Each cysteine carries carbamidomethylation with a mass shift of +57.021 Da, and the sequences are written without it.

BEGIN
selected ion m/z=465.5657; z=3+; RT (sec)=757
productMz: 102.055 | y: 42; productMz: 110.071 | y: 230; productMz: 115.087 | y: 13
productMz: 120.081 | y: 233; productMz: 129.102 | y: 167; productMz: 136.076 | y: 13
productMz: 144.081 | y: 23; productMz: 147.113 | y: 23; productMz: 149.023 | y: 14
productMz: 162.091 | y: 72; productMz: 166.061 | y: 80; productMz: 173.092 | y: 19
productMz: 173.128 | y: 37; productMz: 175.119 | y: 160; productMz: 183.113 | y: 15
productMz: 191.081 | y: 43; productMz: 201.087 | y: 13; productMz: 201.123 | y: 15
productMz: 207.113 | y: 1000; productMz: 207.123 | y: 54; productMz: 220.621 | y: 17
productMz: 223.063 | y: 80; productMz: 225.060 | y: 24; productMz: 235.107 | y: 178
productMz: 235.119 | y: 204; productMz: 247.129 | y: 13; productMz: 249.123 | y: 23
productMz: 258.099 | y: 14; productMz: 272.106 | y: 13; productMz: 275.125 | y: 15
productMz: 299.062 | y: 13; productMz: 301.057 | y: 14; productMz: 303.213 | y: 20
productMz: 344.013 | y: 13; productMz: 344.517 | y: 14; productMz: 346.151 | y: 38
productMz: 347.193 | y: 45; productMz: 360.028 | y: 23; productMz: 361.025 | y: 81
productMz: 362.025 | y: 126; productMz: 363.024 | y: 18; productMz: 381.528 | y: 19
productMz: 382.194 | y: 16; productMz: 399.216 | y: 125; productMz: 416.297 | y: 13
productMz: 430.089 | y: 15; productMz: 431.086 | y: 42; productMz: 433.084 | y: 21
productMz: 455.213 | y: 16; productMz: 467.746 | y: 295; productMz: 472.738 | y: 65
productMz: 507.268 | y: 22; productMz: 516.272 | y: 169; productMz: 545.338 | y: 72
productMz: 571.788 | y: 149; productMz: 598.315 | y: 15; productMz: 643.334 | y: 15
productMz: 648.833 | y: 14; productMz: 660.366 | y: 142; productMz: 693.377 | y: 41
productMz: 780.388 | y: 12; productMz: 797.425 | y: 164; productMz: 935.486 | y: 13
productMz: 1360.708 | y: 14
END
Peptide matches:
#1 SFEPHHDEIKR (confidence 99%)
Molecular formula: C61H91N19O19
Calculated monoisotopic mass: 1393.6739 Da
Mass error: +1.0 ppm
Intensity explained: 71%
Bonds covered: 9 of 10
From protein: Glycerol kinase (glpK, B6ER09)
Position in protein: 470-480
Neutral mass: 1393.675 Da
Residues the ladder does not order: S1-F2
Peak identities: 175.119 [y1], 303.213 [y2], 416.297 [y3], 545.338 [y4], 660.366 [y5], 797.425 [y6], 399.216 [y6^2], 467.746 [y7^2], 516.272 [y8^2], 344.517 [y8^3], 235.107 [b2], 643.334 [y5-17], 507.268 [y8-18^2], 571.788 [y9-18^2], 207.113 [a2], 207.123 [internal PH-28], 235.119 [internal PH], 247.129 [internal HH-28], 275.125 [internal HH], 102.055 [Imm-E], 110.071 [Imm-H], 120.081 [Imm-F]

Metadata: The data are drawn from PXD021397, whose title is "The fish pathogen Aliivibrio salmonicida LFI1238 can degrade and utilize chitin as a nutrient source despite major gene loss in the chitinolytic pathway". Origin (species): Aliivibrio salmonicida LFI1238. Recorded for this sample: strain: LFI1238; medium: minimal medium with 1% beta-chitin as sole carbon source; time: mid-exponential phase. The protein sample was treated with trypsin for digestion. MS/MS on Q Exactive, fragmentation by HCD.